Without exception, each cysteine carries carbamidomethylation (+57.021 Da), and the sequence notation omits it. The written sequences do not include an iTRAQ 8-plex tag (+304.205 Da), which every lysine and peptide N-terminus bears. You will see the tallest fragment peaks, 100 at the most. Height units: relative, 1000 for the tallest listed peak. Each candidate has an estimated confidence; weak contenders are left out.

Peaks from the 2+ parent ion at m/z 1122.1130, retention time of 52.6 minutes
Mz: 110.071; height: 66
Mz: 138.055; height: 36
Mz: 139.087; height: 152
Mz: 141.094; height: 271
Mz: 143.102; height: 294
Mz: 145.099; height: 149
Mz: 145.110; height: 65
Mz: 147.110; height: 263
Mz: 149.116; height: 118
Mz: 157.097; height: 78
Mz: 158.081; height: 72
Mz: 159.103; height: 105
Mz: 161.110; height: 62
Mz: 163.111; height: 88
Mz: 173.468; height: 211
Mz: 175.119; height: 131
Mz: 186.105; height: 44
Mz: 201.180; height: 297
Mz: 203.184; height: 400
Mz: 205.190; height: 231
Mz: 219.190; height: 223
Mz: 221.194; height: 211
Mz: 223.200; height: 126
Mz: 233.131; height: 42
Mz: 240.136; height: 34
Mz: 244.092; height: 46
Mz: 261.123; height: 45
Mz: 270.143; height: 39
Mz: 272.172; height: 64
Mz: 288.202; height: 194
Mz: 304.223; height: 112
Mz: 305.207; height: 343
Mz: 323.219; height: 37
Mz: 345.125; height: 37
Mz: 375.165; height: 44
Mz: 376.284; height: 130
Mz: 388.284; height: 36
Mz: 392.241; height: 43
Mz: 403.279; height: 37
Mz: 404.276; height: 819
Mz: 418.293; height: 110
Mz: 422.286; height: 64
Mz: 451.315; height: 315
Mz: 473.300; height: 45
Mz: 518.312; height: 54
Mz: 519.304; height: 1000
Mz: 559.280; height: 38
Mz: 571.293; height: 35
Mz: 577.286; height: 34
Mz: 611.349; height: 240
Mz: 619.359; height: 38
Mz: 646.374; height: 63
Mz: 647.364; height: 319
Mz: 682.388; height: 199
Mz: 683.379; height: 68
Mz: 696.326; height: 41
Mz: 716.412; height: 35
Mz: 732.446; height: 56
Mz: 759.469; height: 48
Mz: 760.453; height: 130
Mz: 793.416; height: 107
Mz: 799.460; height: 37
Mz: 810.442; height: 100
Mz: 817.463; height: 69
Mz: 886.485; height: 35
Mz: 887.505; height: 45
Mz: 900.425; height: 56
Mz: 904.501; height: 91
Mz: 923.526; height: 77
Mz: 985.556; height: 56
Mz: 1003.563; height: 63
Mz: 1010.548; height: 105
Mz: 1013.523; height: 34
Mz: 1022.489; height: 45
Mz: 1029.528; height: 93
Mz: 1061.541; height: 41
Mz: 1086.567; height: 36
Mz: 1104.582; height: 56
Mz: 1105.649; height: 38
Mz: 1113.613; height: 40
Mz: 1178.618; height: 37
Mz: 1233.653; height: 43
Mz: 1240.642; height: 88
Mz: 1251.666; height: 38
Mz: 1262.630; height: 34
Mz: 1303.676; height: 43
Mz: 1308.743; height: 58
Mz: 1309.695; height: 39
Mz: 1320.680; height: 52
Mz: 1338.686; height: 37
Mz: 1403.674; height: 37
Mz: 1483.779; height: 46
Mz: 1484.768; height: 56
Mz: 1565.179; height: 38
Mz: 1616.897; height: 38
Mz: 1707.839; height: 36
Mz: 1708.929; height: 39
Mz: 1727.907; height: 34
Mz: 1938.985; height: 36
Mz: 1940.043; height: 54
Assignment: VN(+0.98)QIGSVTESIQACK
Match confidence: tentative, 50%
Alternative assignments: VN(+0.98)QIGSVTESLQACK, tentative, 50%
Measured neutral mass: 2242.211 Da
Ion assignments for the first candidate: 519.30 = b2 | 404.28 = b1 | 647.36 = b3 | 451.32 = y1 | 611.35 = y2 | 682.39 = y3 | 760.45 = b4 | 376.28 = a1 | 793.42 = y4-NH3 | 1010.55 = y6 | 810.44 = y4 | 904.50 = b6 | 1240.64 = y8 | 923.53 = y5 | 817.46 = b5 | 1003.56 = b7 | 985.56 = b7-H2O | 732.45 = a4 | 1320.68 = b10 | 1483.78 = y11 | 1303.68 = b10-NH3 | 1233.65 = b9 | 1113.61 = precursor-NH3++ | 619.36 = a3 | 799.46 = b5-H2O | 886.49 = b6-H2O

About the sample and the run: Taxon: Sus scrofa domesticus. Sample conditions: run type: fraction series; strain: Duroc x Landrace x Large White crossbred; material: longissimus dorsi skeletal muscle; multiplexed diets: control (1.31% lysine), lysine deficiency (0.83% lysine), lysine rescue, pooled reference; fraction: 14. The digestion used trypsin. The peptide ions were fragmented by HCD; the mass spectrometer was Orbitrap Fusion.